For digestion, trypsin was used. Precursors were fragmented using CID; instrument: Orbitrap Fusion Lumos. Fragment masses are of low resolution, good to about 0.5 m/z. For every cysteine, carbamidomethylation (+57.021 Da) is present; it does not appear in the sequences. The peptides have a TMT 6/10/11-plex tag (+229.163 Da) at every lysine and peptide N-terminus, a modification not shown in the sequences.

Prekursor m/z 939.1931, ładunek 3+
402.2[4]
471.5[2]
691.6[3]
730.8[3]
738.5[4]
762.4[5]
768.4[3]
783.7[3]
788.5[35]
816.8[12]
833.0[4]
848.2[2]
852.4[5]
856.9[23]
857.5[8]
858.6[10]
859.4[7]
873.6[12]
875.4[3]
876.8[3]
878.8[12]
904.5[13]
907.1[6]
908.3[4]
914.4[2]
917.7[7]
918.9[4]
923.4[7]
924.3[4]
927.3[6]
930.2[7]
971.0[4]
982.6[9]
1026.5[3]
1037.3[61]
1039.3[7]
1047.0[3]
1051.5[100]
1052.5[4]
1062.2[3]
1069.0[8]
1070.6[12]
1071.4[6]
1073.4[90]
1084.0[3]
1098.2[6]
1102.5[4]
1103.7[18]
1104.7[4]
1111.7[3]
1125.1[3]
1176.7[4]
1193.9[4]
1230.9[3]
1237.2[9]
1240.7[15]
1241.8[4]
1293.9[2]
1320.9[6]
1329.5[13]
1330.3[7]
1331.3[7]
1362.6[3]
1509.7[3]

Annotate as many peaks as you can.
738.5 is y5 | 852.4 is y6 +N | 923.4 is y7 +A | 1070.6 is y8 +F | 1240.7 is y10 +GI | 856.9 is y12 2+ +KD | 914.4 is y13 2+ +D | 971.0 is y14 2+ +L | 1193.9 is y19 2+ | 1237.2 is y20 2+ +S | 762.4 is b6 | 875.4 is b7 +L | 1103.7 is b9 +LD | 788.5 is b11 2+ +KD | 816.8 is b12 2+ +G | 873.6 is b13 2+ +I | 982.6 is b15 2+ +FA | 924.3 is y7 13C | 1104.7 is b9 13C | 1241.8 is y10 13C

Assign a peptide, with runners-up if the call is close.
1. LSSGTSLLDKDGIFANSTSSK - 99%

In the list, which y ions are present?
y5, y6, y7, y8, y10, y12, y13, y14, y19 and y20.

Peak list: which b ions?
b6, b7, b9, b11, b12, b13 and b15.

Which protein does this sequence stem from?
Unconventional myosin-IXa (MYO9A, B2RTY4), residues 811 to 831.

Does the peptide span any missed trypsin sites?
The sequence shows 1: after K10.